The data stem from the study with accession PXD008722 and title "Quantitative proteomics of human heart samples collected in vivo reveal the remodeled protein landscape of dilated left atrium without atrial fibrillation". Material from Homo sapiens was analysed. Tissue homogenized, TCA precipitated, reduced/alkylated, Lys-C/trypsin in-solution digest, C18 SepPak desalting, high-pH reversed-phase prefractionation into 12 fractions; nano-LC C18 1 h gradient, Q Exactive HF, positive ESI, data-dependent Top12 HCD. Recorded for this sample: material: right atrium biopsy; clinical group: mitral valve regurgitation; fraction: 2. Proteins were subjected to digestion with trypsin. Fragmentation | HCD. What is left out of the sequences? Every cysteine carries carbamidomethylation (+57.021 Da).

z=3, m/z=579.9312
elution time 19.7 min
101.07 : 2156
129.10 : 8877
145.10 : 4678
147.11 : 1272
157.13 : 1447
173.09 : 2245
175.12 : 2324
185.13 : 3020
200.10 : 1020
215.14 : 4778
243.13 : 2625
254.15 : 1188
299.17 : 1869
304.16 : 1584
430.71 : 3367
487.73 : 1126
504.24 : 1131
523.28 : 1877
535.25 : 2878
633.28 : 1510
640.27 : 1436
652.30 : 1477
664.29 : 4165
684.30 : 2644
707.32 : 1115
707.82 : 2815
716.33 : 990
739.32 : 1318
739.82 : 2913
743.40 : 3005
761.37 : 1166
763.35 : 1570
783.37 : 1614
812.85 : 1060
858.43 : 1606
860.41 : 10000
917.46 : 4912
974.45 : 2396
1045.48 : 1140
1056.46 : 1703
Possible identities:
* LEQAQEMM(+15.99)KEAEER (prob. 0.50)
* LEQAQEM(+15.99)MKEAEER (prob. 0.45)
Localization is not certain.
From protein: Beta-taxilin (TXLNB, Q8N3L3)
Species: Homo sapiens
Peak assignments, assuming the first:
* 215.14 = a2+
* 739.82 = y12-NH3++
* 684.30 = y11++
* 243.13 = b2+
* 175.12 = y1+
* 101.07 = immonium Q
* 304.16 = y2+
* 633.28 = y5+
* 652.30 = y11-CH4SO++
* 640.27 = y10-NH3++
* 739.32 = y12-H2O++
* 761.37 = y6+
* 504.24 = y4+
* 812.85 = y13++